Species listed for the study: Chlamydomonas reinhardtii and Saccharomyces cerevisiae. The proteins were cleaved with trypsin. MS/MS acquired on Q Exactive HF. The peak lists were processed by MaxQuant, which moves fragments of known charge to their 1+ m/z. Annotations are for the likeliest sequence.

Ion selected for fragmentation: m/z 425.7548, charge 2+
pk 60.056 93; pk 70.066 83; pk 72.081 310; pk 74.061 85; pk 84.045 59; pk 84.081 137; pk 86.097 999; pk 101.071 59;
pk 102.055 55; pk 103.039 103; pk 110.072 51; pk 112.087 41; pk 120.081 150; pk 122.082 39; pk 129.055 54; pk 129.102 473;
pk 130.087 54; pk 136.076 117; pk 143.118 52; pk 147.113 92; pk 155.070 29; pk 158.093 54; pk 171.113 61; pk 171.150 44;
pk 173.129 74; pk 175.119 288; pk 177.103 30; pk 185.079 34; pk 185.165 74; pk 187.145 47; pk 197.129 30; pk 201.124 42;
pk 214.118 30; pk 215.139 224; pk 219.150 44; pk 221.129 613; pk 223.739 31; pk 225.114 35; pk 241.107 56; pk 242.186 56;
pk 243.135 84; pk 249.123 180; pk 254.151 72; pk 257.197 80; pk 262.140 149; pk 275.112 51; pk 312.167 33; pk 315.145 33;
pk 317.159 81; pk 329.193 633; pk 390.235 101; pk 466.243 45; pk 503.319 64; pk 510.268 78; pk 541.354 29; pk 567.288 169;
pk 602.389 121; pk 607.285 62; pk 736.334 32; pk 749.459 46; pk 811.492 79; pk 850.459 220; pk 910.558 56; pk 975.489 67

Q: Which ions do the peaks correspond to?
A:
ion	m/z
immonium L/I	86.097
a2	221.129
immonium V	72.081
b2	249.123
immonium F	120.081
y2	262.140
immonium K-NH3	84.081
y5	602.389
y3	390.235
a1	74.061
y4	503.319
y6	749.459

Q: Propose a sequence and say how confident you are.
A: TFVIKKD
Probability: 99%

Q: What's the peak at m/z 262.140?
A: The ion at m/z 262.140 is y2, corresponding to the last 2 residues (KD), charge 1+.

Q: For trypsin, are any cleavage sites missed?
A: 2, after K5 and K6.

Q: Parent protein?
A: Mitochondrial distribution and morphology protein 38 (MDM38, Q08179, Saccharomyces cerevisiae), residues 567 to 573.